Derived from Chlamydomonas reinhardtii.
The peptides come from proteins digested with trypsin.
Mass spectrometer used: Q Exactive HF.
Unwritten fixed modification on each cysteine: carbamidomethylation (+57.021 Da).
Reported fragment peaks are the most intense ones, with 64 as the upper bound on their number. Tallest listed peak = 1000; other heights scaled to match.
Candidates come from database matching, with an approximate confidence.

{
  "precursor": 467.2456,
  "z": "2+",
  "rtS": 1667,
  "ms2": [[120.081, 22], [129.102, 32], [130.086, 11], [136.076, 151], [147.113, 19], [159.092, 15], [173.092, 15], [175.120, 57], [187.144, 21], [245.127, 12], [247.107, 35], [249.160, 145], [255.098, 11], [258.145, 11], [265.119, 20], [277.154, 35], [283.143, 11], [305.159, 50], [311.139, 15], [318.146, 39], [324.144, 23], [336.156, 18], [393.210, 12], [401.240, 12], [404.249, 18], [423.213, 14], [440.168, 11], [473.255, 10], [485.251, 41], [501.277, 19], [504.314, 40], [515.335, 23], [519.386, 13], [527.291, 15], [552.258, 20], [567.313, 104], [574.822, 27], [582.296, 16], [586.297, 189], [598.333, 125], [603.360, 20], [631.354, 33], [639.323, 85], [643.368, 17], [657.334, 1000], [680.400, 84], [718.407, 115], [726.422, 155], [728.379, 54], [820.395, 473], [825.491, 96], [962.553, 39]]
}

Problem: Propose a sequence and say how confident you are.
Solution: LYATYFR, near certain

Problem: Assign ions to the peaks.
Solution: immonium F 120.081 | immonium Y 136.076 | int. AT 173.092 | y1 175.120 | int. TY-H2O 247.107 | a2 249.160 | int. TY 265.119 | b2 277.154 | int. YF-CO 283.143 | y2-NH3 305.159 | int. YF 311.139 | int. YAT-H2O 318.146 | int. YAT 336.156 | y3 485.251 | y4 586.297 | y5-H2O 639.323 | y5 657.334 | y6 820.395

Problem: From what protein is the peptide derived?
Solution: Alanine--tRNA ligase (CHLRE_02g143200v5, A0A2K3E3Y9), residues 350 to 356.

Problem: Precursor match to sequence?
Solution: A theoretical m/z of 467.2451 puts the error at +1.1 ppm.